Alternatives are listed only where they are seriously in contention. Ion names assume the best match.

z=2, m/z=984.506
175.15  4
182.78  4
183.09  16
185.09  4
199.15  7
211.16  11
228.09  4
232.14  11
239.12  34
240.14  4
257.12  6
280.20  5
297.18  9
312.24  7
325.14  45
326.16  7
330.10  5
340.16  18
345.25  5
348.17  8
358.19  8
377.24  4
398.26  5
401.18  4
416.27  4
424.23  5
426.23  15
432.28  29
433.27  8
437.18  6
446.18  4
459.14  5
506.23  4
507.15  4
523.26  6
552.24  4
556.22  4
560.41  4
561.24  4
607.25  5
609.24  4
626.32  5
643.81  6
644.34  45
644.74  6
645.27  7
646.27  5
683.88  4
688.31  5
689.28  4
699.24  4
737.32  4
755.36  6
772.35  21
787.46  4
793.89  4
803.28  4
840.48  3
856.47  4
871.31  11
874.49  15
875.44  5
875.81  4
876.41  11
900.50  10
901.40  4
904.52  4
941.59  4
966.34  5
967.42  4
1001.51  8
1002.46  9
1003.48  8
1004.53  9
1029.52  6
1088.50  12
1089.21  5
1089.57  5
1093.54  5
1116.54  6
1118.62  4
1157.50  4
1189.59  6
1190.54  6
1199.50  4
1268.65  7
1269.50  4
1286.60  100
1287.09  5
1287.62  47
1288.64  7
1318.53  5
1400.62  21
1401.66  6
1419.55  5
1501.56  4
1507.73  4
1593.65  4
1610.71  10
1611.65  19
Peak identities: 175.15 [y(1)+], 232.14 [y(2)+], 345.25 [y(3)+], 432.28 [y(4)+], 644.34 [y(6)+], 772.35 [y(7)+], 900.50 [y(8)+], 1001.51 [y(9)+], 1088.50 [y(10)+], 1189.59 [y(11)+], 1286.60 [y(12)+], 643.81 [y(12)++], 1400.62 [y(13)+], 1610.71 [y(15)+], 856.47 [y(16)++], 257.12 [b(2)+], 358.19 [b(3)+], 626.32 [y(6)-H2O+], 755.36 [y(7)-NH3+], 1268.65 [y(12)-H2O+], 239.12 [b(2)-H2O+], 340.16 [b(3)-H2O+], 437.18 [b(4)-H2O+], 330.10 [a(3)+], 433.27 [y(4)+ 13C], 901.40 [y(8)+ 13C], 1401.66 [y(13)+ 13C]
Likeliest peptide: (ac)-TITPLNPTSTQQPDSLGR
Probability: 99%
Other possibilities: none
Modified residues: acetylation on the N-terminus
Molecular formula: C83H138N24O31
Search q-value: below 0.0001
Protein match: Tryptophan synthase beta chain (trpB, Q118P8)
Protein positions: 2-19
Precursor neutral mass: 1966.997 Da
Residues the ladder does not order: T1-I2, P4-L5, P13-D14

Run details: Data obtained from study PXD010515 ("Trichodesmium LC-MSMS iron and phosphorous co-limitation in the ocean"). Sampled organism(s): Trichodesmium erythraeum IMS101. The sample: strain: IMS101. Enzyme used for proteolysis: trypsin. Spectra from Orbitrap Fusion. Fragment tolerance: 0.5 m/z.